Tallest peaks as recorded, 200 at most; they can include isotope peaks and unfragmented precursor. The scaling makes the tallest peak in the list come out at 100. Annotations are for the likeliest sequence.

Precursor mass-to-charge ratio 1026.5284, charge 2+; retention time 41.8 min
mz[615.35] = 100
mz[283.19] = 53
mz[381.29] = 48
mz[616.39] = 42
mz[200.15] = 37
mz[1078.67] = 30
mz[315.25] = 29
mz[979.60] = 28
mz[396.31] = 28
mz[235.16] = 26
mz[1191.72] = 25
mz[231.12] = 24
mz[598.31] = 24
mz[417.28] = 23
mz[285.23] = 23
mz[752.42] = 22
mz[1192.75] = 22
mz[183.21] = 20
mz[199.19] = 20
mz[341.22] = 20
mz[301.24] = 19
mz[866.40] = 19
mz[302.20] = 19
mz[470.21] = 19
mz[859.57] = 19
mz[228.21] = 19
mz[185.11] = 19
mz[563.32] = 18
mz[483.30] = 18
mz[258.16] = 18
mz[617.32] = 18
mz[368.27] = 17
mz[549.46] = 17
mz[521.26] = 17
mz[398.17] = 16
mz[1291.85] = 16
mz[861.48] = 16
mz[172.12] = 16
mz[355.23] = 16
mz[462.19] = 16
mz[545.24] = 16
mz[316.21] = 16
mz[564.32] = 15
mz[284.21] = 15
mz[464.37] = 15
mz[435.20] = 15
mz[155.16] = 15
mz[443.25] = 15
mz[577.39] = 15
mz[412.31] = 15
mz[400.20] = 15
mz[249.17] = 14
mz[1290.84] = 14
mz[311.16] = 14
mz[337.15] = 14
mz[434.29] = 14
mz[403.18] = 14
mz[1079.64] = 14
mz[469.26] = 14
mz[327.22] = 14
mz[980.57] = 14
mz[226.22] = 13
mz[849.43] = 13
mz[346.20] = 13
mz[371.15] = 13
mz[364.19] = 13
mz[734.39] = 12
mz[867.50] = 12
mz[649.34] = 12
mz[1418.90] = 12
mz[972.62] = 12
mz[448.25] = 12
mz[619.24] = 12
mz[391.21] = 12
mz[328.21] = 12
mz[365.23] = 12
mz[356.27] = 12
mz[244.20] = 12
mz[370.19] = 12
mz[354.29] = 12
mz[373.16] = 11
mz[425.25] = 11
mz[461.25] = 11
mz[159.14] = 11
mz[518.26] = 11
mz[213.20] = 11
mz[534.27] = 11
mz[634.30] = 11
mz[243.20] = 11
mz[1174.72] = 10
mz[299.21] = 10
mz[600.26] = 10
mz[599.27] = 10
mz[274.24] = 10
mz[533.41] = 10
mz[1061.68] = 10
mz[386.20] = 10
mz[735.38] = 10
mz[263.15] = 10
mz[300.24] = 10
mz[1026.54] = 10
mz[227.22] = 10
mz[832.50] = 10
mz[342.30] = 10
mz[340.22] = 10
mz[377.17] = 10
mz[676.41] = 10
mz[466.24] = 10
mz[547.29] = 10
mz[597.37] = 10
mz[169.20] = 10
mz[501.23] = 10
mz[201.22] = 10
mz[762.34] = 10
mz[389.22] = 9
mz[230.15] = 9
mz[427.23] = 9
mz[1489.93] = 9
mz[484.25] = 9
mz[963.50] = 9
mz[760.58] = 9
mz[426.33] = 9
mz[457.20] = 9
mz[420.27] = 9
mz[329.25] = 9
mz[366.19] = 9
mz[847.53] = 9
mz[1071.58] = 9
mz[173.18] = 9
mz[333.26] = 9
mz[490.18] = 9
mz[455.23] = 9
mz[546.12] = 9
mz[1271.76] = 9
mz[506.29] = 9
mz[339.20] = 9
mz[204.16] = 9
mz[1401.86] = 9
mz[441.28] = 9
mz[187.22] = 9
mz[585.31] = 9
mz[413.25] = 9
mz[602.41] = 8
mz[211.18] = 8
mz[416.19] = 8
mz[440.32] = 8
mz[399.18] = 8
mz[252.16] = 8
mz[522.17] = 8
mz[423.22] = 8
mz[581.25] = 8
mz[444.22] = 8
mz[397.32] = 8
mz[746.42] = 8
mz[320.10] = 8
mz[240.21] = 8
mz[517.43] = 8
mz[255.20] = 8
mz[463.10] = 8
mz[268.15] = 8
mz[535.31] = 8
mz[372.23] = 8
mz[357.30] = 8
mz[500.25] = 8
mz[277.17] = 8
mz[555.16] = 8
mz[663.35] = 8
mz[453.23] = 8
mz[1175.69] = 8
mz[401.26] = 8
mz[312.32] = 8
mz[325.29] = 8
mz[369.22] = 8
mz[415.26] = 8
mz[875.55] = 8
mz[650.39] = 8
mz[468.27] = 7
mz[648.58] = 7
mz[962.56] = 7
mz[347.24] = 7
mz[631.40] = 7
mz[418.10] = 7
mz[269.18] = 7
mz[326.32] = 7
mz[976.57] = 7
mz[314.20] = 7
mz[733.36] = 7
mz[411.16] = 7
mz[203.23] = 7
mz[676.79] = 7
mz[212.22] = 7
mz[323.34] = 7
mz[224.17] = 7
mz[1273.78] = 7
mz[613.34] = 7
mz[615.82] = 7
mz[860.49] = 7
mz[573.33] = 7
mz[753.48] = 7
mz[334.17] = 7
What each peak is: 172.12 is a3, 200.15 is b3, 315.25 is b4 or y3-H2O, 333.26 is y3, 434.29 is a5, 443.25 is y4-H2O, 461.25 is y4, 462.19 is b5, 500.25 is y5-H2O, 518.26 is y5, 545.24 is b6-H2O, 563.32 is b6, 597.37 is y6-H2O, 598.31 is y6-NH3, 599.27 is y6-NH3 13C, 615.35 is y6, 634.30 is b7, 734.39 is a8 or y7-H2O, 752.42 is y7, 753.48 is y7 13C, 762.34 is b8, 849.43 is y8-NH3, 861.48 is b9, 866.40 is y8, 867.50 is y8 13C, 979.60 is y9, 980.57 is y9 13C, 1078.67 is y10, 1079.64 is y10 13C, 1174.72 is y11-NH3, 1175.69 is y11-NH3 13C, 1191.72 is y11, 1192.75 is y11 13C, 1273.78 is y12-NH3, 1290.84 is y12, 1418.90 is y13, 1489.93 is y14
Sequences that fit:
#1 GAADFTAQVIVLNHPGQISN, 99%
Molecular formula: C90H142N26O29
Mass error: -0.7 ppm
Intensity explained: 26%
Bond coverage: 14 of 19
Observed mass: 2051.042 Da
Peptide ends: one end was not made by the enzyme

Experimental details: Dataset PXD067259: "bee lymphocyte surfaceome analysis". The biological material was derived from Apis mellifera. Experimental condition: material: hemocytes; extract: cell-surface tryptic shaving peptides. The proteins had been digested by trypsin. Peptides were fragmented with HCD and the spectra were recorded on Orbitrap Exploris 240. Expect fragment mass errors of up to 0.5 m/z.